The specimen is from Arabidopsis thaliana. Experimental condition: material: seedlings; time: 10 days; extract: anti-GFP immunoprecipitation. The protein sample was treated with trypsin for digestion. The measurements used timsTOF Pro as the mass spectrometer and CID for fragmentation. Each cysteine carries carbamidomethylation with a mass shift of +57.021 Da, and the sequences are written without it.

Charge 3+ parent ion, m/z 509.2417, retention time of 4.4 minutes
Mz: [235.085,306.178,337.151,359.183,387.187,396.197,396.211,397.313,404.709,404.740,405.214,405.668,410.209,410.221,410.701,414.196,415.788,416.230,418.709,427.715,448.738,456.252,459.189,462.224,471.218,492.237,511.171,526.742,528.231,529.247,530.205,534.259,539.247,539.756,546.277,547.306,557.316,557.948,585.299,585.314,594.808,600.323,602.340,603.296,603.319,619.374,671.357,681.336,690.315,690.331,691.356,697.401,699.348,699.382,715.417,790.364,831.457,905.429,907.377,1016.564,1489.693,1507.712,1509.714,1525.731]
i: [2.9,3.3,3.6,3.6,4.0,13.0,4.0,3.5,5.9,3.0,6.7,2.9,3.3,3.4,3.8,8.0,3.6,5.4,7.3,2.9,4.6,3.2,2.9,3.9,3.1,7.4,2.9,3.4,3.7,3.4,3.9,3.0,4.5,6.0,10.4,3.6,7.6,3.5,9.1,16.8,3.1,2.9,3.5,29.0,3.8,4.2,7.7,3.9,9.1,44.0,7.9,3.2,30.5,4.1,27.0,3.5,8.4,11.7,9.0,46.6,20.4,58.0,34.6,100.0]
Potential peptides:
1. GRLEENHSGNQER: 90%
Modified residues: none
Elemental formula: C59H96N24O24
Calculated mass: 1524.7029 Da
Share of listed intensity explained: 37%
Backbone bonds with an ion: 6 of 12
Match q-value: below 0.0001
Order taken from the database: G1-E4, N10-R13
Peaks accounted for: 546.277 [y4+] | 603.296 [y5+] | 690.315 [y6+] | 414.196 [y7++] | 471.218 [y8++] | 456.252 [b4+] | 585.299 [b5+] | 699.348 [b6+] | 418.709 [b7++] | 462.224 [b8++] | 529.247 [y4-NH3+] | 337.151 [y6-NH3++] | 526.742 [y9-H2O++] | 681.336 [b6-H2O+] | 905.429 [b8-H2O+] | 539.247 [b10-NH3++] | 671.357 [a6+] | 1525.731 [precursor+]